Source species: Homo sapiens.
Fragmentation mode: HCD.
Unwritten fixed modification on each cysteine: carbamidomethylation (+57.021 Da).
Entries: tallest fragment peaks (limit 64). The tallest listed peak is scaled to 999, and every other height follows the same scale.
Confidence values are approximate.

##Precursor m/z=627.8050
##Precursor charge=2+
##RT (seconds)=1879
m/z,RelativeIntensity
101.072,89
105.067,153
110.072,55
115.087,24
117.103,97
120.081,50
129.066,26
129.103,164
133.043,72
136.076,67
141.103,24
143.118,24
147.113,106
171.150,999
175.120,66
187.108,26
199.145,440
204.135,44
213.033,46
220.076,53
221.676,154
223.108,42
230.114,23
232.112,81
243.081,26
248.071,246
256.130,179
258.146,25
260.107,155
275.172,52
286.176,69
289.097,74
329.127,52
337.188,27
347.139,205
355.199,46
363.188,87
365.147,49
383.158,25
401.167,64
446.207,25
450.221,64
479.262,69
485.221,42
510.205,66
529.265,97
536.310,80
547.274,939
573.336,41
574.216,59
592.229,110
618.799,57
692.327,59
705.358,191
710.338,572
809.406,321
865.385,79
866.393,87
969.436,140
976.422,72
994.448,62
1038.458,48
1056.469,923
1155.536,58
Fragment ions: 171.150 is a2; 547.274 is y5; 1056.469 is y9; 710.338 is y6; 199.145 is b2; 809.406 is y7; 248.071 is internal-SC; 347.139 is internal-VSC; 129.103 is y1-H2O; 260.107 is internal-CV; 969.436 is y8; 147.113 is y1; 529.265 is y5-H2O; 363.188 is y3; 232.112 is internal-CV-CO; 133.043 is C(cam) immonium; 286.176 is b3; 136.076 is Y immonium; 510.205 is internal-SCVY; 401.167 is internal-PSSE; 450.221 is y4; 692.327 is y6-H2O; 1155.536 is y10; 618.799 is parent-H2O 2+; 220.076 is internal-SC-CO; 329.127 is internal-VSC-H2O; 1038.458 is y9-H2O; 485.221 is y8 2+; 187.108 is internal-VS; 258.146 is y2-H2O; 446.207 is b4
Assignment: VVSCVYPSSEK 99%
Precursor mass error: -0.6 ppm | Share of listed intensity explained: 74% | Bonds covered: 9 of 10 | Protein's organism: Homo sapiens | Precursor neutral mass: 1253.595 Da | Order not fixed by the main ion series: S9-E10